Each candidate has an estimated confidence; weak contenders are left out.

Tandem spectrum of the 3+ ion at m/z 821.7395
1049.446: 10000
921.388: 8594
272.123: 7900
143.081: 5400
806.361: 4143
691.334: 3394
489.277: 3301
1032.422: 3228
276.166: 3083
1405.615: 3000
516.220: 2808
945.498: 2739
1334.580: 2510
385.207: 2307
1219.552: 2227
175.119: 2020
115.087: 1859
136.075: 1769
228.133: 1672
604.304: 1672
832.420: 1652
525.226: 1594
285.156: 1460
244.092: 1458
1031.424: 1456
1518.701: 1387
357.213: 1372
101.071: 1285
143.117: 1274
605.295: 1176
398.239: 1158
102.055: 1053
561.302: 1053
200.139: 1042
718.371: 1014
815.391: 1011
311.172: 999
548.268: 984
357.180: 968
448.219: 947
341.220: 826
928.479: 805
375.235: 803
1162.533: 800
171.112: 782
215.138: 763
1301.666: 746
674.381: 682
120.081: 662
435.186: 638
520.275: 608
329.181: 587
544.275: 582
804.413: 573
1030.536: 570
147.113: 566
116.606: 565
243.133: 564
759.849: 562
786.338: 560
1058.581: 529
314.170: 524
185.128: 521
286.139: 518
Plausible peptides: {"AAEIYGLNILADGIQDDSDNVTR": "confident, 99%"}
Modifications: none
Elemental formula: C104H167N29O40
Calculated mass: 2462.1925 Da
Explained intensity: 91%
Bonds covered: 21 of 22
Neutral mass: 2462.197 Da
Marked peaks: 101.07 immonium Q; 102.06 immonium E; 115.09 a(2)+; 136.08 immonium Y; 143.08 b(2)+; 143.12 int. GL-CO; 171.11 int. GL; 175.12 y(1)+; 185.13 int. LA; 200.14 int. LN-CO; 215.14 int. EI-CO; 228.13 int. LN; 243.13 int. EI; 244.09 int. QD; 272.12 b(3)+; 276.17 y(2)+; 285.16 int. GLN; 286.14 int. DGI; 314.17 int. AEI; 341.22 int. LNI; 357.21 a(4)+; 375.24 y(3)+; 385.21 b(4)+; 398.24 int. GLNI; 448.22 int. YGLN; 489.28 y(4)+; 516.22 y(9)-H2O++; 520.28 a(5)+; 525.23 y(9)++; 548.27 b(5)+; 604.30 y(5)+; 605.30 b(6)+; 691.33 y(6)+; 718.37 b(7)+; 759.85 y(14)++; 806.36 y(7)+; 815.39 b(8)-NH3+; 832.42 b(8)+; 921.39 y(8)+; 928.48 b(9)-NH3+; 945.50 b(9)+; 1032.42 y(9)-NH3+; 1049.45 y(9)+; 1058.58 b(10)+; 1162.53 y(10)+; 1219.55 y(11)+; 1301.67 b(13)+; 1334.58 y(12)+; 1405.62 y(13)+; 1518.70 y(14)+

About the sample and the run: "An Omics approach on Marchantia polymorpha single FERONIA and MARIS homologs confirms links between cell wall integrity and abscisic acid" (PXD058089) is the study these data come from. Species sampled: Marchantia polymorpha. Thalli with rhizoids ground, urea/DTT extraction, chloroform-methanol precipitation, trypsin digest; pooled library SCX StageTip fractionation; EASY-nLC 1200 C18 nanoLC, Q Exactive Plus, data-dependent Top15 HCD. Sample details: run type: fraction series; material: thallus with rhizoids; pooled conditions: Tak-1, Tak-2, Mpfer-1, Mpmri-1; extract: strong cation exchange fractionation; fraction: SCX fraction 5. The digestion used trypsin. Fragment spectra were generated by HCD and measured on Q Exactive Plus.